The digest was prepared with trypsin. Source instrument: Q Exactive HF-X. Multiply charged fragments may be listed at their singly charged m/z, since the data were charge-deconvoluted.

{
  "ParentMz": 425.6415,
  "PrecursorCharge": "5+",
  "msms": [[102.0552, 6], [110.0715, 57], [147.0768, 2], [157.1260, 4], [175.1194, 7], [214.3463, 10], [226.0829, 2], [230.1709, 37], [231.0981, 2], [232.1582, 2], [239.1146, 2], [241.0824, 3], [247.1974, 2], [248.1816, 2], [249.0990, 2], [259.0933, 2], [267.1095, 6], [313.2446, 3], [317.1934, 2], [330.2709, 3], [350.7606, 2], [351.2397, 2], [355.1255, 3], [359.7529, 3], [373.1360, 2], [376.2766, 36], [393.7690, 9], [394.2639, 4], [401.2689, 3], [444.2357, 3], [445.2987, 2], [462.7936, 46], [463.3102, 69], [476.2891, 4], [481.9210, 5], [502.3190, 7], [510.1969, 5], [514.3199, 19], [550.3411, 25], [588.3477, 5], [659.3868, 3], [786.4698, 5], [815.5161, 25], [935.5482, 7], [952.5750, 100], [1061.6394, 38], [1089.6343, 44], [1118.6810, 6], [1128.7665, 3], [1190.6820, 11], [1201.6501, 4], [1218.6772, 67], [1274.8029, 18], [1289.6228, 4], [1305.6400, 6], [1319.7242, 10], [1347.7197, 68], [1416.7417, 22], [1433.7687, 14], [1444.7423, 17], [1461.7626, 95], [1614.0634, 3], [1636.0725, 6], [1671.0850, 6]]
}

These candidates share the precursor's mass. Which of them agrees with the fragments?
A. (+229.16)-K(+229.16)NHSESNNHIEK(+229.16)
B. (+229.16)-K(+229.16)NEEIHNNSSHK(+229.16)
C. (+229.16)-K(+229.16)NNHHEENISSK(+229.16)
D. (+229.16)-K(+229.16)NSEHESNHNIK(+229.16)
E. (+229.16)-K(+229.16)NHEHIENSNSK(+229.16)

The peptide is (+229.16)-K(+229.16)NNHHEENISSK(+229.16) (C).

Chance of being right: 0.99
Peak identities:
376.2766 → y1
463.3102 → y2
232.1582 → y2(2+)
550.3411 → y3
351.2397 → b2(2+)
815.5161 → b3
952.5750 → b4
1089.6343 → b5
1218.6772 → b6
1347.7197 → b7
1461.7626 → b8
445.2987 → y2-H2O
935.5482 → b4-NH3
1201.6501 → b6-NH3
1444.7423 → b8-NH3
1061.6394 → a5
1190.6820 → a6
1319.7242 → a7
1433.7687 → a8
231.0981 → EE-CO internal
239.1146 → HE-CO internal
241.0824 → EE-H2O internal
249.0990 → HE-H2O internal
259.0933 → EE internal
267.1095 → HE internal
355.1255 → EEN-H2O internal
373.1360 → EEN internal
510.1969 → HEEN internal
102.0552 → imm. E
110.0715 → imm. H
230.1709 → cleaved tag